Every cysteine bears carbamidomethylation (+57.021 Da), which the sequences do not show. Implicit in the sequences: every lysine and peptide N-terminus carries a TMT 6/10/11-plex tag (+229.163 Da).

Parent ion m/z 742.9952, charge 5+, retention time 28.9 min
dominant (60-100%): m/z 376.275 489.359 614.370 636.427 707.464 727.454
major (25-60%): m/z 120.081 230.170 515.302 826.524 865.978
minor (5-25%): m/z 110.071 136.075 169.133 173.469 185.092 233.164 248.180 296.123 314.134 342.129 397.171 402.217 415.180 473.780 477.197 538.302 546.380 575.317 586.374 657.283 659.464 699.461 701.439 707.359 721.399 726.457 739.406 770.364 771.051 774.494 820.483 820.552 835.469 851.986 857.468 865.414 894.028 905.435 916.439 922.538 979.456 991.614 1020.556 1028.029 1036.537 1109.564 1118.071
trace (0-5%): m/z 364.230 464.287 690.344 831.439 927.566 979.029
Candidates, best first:
1) GDLVLVTNDGCKPEDYPSETAGNIAFIK (0.99)
Modified residues: only the fixed ones | Calculated monoisotopic mass: 3709.9482 Da | Intensity explained: 76% | Bond coverage: 16 of 27 | Order not shown by the fragments: G1-D2, N8-K12, P13-E14, P17-A21, G22-N23
Assignments:
y1	376.275
y2	489.359
y3	636.427
y4	707.464
y5	820.552
y7	991.614
b2	402.217
b3	515.302
b4	614.370
b5	727.454
b6	826.524
b7	927.566
b12++	865.978
b14++	979.029
b15++	1036.537
b16++	1118.071
b12-NH3++	857.468
b15-NH3++	1028.029
b16-NH3++	1109.564
a4	586.374
a5	699.461
int PS	185.092
int PSE-H2O	296.123
int PSE	314.134
int PED	342.129
int PSET	415.180
int YPSE	477.197
int GCK	575.317
int DGCK	690.344
imm F	120.081
imm Y	136.075
intact tag	230.170

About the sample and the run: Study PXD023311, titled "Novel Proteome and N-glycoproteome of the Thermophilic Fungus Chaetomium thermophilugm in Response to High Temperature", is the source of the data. Organism of origin: Thermochaetoides thermophila. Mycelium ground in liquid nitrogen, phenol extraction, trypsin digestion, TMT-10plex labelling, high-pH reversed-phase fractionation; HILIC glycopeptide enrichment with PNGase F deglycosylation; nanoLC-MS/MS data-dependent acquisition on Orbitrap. Sample details: strain: CGMCC 3.17990; material: mycelium; medium: CCM medium; time: 3 days growth; temperature: 30, 50 and 55 °C mixed in one TMT set; fraction: 17. Digestion protease: trypsin. Peptides were fragmented with HCD and the spectra were recorded on Q Exactive Plus.